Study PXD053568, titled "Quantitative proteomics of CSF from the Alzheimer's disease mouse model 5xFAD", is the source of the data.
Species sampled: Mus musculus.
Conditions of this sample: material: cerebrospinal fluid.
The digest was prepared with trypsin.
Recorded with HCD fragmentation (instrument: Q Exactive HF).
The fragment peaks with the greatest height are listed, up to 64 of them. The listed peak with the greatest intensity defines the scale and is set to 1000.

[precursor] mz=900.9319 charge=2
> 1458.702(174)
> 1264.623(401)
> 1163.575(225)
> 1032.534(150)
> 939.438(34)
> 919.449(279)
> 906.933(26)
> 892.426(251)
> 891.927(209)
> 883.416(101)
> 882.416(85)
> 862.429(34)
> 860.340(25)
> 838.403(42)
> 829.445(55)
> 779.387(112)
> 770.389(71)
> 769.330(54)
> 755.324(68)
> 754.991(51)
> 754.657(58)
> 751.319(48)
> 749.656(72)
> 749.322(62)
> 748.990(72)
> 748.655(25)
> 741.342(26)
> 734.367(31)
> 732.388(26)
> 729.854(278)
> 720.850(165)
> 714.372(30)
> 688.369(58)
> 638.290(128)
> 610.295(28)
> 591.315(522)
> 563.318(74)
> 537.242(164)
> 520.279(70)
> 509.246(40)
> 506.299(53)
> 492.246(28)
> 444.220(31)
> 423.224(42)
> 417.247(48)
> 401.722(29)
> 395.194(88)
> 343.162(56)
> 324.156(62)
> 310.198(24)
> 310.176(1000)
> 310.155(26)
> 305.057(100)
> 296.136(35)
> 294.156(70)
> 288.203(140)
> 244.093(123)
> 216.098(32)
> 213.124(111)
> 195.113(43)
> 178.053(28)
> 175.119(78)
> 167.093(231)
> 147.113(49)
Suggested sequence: NEVH(cam)TMLGQSTEEIR - good, 90%
Mods: carbamidomethylation on H4
Formula: C73H121N23O28S
Precursor error: +1.1 ppm
Intensity explained: 51%
Bond coverage: 11 of 14
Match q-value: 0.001
Organism: Mus musculus
Peak labels:
> 1458.702(174) (y12)
> 1264.623(401) (y11)
> 1163.575(225) (y10)
> 1032.534(150) (y9)
> 939.438(34) (b8)
> 919.449(279) (y8)
> 906.933(26) (n/a)
> 892.426(251) (precursor-17(2+))
> 891.927(209) (precursor-18(2+))
> 883.416(101) (n/a)
> 882.416(85) (b7)
> 862.429(34) (y7)
> 860.340(25) (n/a)
> 838.403(42) (n/a)
> 829.445(55) (n/a)
> 779.387(112) (y13(2+))
> 770.389(71) (y13-18(2+))
> 769.330(54) (b6)
> 755.324(68) (n/a)
> 754.991(51) (n/a)
> 754.657(58) (n/a)
> 751.319(48) (b6-18)
> 749.656(72) (n/a)
> 749.322(62) (n/a)
> 748.990(72) (n/a)
> 748.655(25) (n/a)
> 741.342(26) (n/a)
> 734.367(31) (y6)
> 732.388(26) (n/a)
> 729.854(278) (y12(2+))
> 720.850(165) (y12-18(2+))
> 714.372(30) (n/a)
> 688.369(58) (n/a)
> 638.290(128) (b5)
> 610.295(28) (a5)
> 591.315(522) (n/a)
> 563.318(74) (n/a)
> 537.242(164) (b4)
> 520.279(70) (n/a)
> 509.246(40) (a4)
> 506.299(53) (n/a)
> 492.246(28) (n/a)
> 444.220(31) (n/a)
> 423.224(42) (n/a)
> 417.247(48) (y3)
> 401.722(29) (n/a)
> 395.194(88) (n/a)
> 343.162(56) (b3)
> 324.156(62) (n/a)
> 310.198(24) (n/a)
> 310.176(1000) (n/a)
> 310.155(26) (n/a)
> 305.057(100) (n/a)
> 296.136(35) (int(H(cam)T))
> 294.156(70) (int(VH(cam)))
> 288.203(140) (y2)
> 244.093(123) (b2)
> 216.098(32) (a2)
> 213.124(111) (n/a)
> 195.113(43) (n/a)
> 178.053(28) (n/a)
> 175.119(78) (y1)
> 167.093(231) (n/a)
> 147.113(49) (n/a)